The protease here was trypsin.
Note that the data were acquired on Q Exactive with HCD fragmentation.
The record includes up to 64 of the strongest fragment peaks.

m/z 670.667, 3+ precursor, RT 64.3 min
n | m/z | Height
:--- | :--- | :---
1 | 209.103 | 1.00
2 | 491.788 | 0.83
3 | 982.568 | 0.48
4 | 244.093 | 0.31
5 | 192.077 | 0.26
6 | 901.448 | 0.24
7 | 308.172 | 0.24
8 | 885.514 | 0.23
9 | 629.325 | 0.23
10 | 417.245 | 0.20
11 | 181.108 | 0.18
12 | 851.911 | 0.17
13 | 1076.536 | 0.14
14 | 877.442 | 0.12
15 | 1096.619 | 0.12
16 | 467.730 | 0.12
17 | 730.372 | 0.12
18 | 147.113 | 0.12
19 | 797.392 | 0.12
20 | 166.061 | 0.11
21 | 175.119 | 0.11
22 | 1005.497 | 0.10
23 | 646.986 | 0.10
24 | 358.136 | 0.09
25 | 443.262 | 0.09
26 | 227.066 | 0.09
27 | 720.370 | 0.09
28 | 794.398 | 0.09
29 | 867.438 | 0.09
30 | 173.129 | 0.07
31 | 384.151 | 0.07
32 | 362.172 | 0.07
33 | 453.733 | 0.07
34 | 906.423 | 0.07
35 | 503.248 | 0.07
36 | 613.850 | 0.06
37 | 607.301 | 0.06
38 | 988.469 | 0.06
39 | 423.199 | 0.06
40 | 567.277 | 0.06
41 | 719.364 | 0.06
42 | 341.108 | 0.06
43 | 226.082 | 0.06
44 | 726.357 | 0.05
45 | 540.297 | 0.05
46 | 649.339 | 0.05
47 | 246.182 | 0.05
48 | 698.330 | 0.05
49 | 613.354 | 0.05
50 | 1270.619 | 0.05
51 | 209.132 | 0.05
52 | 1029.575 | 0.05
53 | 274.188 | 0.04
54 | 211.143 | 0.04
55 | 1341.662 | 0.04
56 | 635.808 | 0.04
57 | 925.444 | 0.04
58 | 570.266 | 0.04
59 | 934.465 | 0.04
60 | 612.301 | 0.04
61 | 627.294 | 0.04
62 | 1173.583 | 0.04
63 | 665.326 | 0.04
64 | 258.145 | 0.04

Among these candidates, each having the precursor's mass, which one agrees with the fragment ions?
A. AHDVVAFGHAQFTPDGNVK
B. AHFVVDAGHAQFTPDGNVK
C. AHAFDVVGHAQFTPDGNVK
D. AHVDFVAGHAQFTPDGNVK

D, i.e. AHVDFVAGHAQFTPDGNVK. Number of matched b and y ions: 20 for A, 19 for B, 18 for C and 23 for D.

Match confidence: very strong
Assigned peaks:
209.103  b2
901.448  y17^2
308.172  b3
629.325  y6
417.245  y4
181.108  a2
851.911  y16^2
1076.536  y10
877.442  y8
467.730  b9^2
730.372  y7
147.113  y1
797.392  b8
1005.497  b10
646.986  y18^3
794.398  y15^2
384.151  int. PDGN
362.172  int. VDF
503.248  b10^2
607.301  y11^2
988.469  y9-NH3
423.199  b4
567.277  b11^2
246.182  y2
1270.619  y12
1341.662  y13
635.808  y12^2
570.266  b5
612.301  y6-NH3
627.294  y12-NH3^2